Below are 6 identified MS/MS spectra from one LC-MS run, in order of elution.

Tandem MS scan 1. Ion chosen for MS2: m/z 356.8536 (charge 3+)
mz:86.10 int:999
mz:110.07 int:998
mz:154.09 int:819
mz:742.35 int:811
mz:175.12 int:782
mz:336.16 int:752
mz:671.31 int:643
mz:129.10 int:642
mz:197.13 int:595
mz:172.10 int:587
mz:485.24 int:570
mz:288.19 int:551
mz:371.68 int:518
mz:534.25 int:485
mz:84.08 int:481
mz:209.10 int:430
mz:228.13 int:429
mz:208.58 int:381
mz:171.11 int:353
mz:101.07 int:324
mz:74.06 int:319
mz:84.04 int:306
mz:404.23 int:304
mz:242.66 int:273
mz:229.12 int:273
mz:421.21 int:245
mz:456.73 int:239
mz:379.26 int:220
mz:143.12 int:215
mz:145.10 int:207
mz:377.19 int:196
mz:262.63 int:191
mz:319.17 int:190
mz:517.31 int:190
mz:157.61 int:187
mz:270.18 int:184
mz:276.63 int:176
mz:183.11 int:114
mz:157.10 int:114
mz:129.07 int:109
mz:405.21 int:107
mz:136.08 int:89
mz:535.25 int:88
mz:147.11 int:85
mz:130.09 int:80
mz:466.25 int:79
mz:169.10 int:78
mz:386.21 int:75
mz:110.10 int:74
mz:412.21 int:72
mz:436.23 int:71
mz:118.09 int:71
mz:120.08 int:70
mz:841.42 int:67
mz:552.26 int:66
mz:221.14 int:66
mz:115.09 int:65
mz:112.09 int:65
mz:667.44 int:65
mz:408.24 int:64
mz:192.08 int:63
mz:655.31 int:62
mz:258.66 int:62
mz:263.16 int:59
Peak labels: y1 175.12, y3 405.21, y4 534.25, y5 671.31, y5²⁺ 336.16, y6 742.35, y6²⁺ 371.68, y7 841.42, y7²⁺ 421.21, y8²⁺ 456.73, y9²⁺ 485.24, b2 157.10, b3 228.13, y7-H2O²⁺ 412.21, a2 129.10, internal GA-CO 101.07, internal GA 129.07, internal AV-CO 143.12, internal AV 171.11, internal AH 209.10, imm T 74.06, imm E-H2O 84.04, imm H 110.07, imm R-NH3 112.09
Candidate sequences:
1. VGAVAHETER, probability 0.99

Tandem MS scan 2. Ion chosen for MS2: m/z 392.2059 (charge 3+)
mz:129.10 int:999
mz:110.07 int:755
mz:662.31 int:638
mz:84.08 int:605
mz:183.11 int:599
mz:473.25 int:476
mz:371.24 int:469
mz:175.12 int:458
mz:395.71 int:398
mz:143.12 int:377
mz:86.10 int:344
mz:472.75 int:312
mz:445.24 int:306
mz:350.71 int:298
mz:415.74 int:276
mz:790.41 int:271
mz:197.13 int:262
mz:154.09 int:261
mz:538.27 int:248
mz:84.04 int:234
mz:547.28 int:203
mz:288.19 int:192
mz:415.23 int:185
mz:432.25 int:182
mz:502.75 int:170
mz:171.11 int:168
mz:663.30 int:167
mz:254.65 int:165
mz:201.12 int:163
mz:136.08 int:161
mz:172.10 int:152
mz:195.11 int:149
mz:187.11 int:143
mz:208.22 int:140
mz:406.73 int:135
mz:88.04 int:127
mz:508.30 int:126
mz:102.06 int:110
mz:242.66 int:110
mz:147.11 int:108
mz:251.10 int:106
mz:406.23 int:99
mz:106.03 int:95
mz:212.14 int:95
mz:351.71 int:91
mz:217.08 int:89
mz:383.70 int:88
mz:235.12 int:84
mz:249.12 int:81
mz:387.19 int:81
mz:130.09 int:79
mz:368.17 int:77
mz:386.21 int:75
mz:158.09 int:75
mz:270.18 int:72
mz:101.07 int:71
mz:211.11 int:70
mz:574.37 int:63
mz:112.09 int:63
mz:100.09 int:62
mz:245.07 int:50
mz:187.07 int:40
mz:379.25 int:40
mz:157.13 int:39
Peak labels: y1 175.12, y4 432.25, y5 547.28, y6 662.31, y7 790.41, y7²⁺ 395.71, y8²⁺ 445.24, y9²⁺ 502.75, y10²⁺ 538.27, b2 171.11, y1-NH3 158.09, y4-NH3 415.23, y7-NH3²⁺ 387.19, a2 143.12, imm K-NH3 84.08, imm D 88.04, imm R-NH3 112.09
Candidate sequences:
1. VADVKDDGVTR, probability 0.99

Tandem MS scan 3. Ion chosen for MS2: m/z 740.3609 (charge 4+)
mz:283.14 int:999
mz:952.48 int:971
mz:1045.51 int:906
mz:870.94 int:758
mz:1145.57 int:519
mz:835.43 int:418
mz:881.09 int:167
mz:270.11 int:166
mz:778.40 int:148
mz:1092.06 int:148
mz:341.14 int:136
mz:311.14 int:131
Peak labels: y14²⁺ 778.40, y15²⁺ 835.43, y16²⁺ 870.94, y17²⁺ 952.48, y18²⁺ 1045.51, y20²⁺ 1145.57, b2 311.14, a2 283.14
Candidate sequences:
1. YFDATASLWYANFGHGRPEITEAVSR, probability 0.90

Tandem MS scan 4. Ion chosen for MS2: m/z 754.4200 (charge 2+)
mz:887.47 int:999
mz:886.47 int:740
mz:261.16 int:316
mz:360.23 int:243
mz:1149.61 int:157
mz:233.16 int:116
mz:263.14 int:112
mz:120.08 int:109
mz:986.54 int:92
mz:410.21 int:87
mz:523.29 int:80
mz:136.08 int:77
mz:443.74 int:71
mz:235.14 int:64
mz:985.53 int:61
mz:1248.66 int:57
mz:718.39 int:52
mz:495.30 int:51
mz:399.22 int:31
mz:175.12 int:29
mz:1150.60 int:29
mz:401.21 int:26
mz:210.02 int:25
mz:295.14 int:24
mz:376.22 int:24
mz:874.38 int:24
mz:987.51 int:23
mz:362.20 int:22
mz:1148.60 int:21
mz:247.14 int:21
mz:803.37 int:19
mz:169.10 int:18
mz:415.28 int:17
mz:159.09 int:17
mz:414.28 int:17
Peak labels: y1 175.12, y8 718.39, y10 886.47, y10²⁺ 443.74, y12 1148.60, b2 261.16, b3 360.23, b4 523.29, a2 233.16, a4 495.30, internal PA 169.10, internal VY-CO 235.14, internal VY 263.14, internal LVY 376.22, imm F 120.08, imm Y 136.08
Candidate sequences:
1. FLVYVPAGGATGISR, probability 0.90

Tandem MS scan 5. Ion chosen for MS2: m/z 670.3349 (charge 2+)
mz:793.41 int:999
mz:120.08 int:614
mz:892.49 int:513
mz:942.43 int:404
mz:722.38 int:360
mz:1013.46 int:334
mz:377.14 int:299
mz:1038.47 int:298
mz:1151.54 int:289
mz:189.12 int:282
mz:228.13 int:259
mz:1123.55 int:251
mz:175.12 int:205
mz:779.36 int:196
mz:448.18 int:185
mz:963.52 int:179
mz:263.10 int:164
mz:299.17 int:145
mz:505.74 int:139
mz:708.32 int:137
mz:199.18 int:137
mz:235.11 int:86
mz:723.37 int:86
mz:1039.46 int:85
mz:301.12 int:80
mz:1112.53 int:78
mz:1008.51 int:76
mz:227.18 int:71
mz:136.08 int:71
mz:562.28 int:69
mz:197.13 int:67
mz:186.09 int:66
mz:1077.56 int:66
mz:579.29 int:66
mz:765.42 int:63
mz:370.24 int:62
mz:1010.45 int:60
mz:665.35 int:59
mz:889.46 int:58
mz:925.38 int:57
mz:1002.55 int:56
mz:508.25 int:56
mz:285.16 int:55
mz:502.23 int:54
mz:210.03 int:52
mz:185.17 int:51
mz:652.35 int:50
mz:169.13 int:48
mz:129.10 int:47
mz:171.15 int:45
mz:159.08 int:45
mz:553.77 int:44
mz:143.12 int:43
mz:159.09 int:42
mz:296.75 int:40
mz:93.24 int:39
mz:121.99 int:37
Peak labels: y1 175.12, y4 508.25, y5 579.29, y6 708.32, y7 779.36, y8 942.43, y9 1013.46, y10 1112.53, b3 228.13, imm F 120.08, imm Y 136.08
Candidate sequences:
1. AGVVAYAEAFADR, probability 0.99

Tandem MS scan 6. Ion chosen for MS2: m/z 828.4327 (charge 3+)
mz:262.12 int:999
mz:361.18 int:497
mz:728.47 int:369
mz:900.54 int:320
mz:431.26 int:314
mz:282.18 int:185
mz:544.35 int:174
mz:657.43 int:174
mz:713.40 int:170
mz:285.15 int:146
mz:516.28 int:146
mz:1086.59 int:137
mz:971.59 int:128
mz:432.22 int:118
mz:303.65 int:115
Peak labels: y4 431.26, y5 544.35, y6 657.43, y7 728.47, y9 900.54, y10 971.59, y11 1086.59, b2 262.12, b3 361.18, b4 432.22, b7 713.40, internal PAI 282.18, internal NVA 285.15, internal PAIYA 516.28
Candidate sequences:
1. FNVAPAIYATEGYDAATAIINAVK, probability 0.90

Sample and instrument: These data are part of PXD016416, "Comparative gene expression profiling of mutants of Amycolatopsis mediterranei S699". The origin of the sample is Amycolatopsis mediterranei S699. Proteome profiling compares wild type Amycolatopsis mediterranei S699 with the mutant DCO#34, which produces 24-desmethylrifamycin B, at 42 h and 96 h of growth to study how rifamycin and its analog are made. A strain that does not produce the analog serves as negative control. Conditions of this sample: material: cells. For digestion, trypsin was used. Acquired on Q Exactive.